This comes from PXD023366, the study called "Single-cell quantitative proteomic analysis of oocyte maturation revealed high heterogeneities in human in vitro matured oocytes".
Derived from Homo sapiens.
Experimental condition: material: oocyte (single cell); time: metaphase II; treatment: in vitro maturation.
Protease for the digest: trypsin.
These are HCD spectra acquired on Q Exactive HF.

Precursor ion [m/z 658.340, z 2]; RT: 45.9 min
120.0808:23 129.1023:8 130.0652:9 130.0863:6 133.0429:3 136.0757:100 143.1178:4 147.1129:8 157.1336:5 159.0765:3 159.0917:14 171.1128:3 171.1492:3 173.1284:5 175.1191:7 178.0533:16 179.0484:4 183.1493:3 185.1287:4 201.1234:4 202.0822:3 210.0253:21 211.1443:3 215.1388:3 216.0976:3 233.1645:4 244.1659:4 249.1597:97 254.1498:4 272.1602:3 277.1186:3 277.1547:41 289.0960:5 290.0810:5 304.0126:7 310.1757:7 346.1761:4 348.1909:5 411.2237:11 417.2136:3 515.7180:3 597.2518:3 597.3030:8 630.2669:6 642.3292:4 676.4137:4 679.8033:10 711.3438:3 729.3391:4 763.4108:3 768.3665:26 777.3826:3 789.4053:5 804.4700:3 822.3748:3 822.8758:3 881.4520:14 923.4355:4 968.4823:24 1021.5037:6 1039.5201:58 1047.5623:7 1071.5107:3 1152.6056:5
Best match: YLASLGNWTYK (confident, 99%)
Mods: none; Elemental formula: C63H90N14O17; Cleavages seen: 10 of 10; Protein: Zinc finger protein 840 (ZNF840P, A6NDX5); Position in protein: 77-87; Measured neutral mass: 1314.665 Da; Order not shown by the fragments: none
Explained peaks:
| m/z | ion |
|---|---|
| 147.1129 | y1 |
| 310.1757 | y2 |
| 411.2237 | y3 |
| 597.3030 | y4 |
| 711.3438 | y5 |
| 768.3665 | y6 |
| 881.4520 | y7 |
| 968.4823 | y8 |
| 1039.5201 | y9 |
| 1152.6056 | y10 |
| 277.1547 | b2 |
| 348.1909 | b3 |
| 129.1023 | y1-H2O |
| 130.0863 | y1-NH3 |
| 1021.5037 | y9-H2O |
| 417.2136 | b4-H2O |
| 249.1597 | a2 |
| 143.1178 | int(LG-CO) |
| 157.1336 | int(LA-CO) |
| 159.0765 | int(AS) |
| 171.1128 | int(LG) |
| 173.1284 | int(SL-CO) |
| 185.1287 | int(LA) |
| 201.1234 | int(SL) |
| 254.1498 | int(LAS-H2O) |
| 272.1602 | int(LAS) |
| 136.0757 | immonium Y |
| 159.0917 | immonium W |